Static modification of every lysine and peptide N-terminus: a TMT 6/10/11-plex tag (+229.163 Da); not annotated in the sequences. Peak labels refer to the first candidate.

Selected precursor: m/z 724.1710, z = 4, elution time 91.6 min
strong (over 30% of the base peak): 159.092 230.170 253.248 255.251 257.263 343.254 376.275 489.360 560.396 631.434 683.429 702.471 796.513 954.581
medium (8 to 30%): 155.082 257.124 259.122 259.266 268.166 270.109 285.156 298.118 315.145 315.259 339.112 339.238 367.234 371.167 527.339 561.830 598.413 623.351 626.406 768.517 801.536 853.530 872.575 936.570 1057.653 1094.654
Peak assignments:
ion	m/z
y(1) +K	376.275
y(2) +I	489.360
y(3) +A	560.396
y(4) +A	631.434
y(5) +A	702.471
y(6) +V	801.536
y(7) +A	872.575
y(9) +GQ	1057.653
b(1) +I	343.254
b(3) +PS	527.339
b(4) +V	626.406
b(5) +G	683.429
b(6) +L	796.513
b(7) +G	853.530
b(8) +T	954.581
b(8)-H2O	936.570
a(1)	315.259
a(4)	598.413
a(6)	768.517
int(PG)	155.082
int(GQA)	257.124
int(PGL)	268.166
int(DPG)	270.109
int(VGQ)	285.156
int(WQ)	315.145
int(PGLV)	367.234
W immonium	159.092
tag ion	230.170
Proposed sequence: IPSVGLGTWQSDPGLVGQAVAAAIK (prob. 99%)
Modifications: only the fixed ones; Elemental formula: C126[13C]8H219N31[15N]2O37; Matched intensity: 80%; Bond coverage: 15 of 24; From protein: NADPH-dependent aldo-keto reductase (KIW84_043343, A0A9D4XF56); Residues: 16-40; Neutral mass: 2892.655 Da; Stretches of unproven order: P2-S3, W9-V16, G17-Q18

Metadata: Biological source: Lathyrus oleraceus subsp. oleraceus. Experimental condition: material: seed protein isolate. Proteins were proteolysed with trypsin. MS instrument: Q Exactive.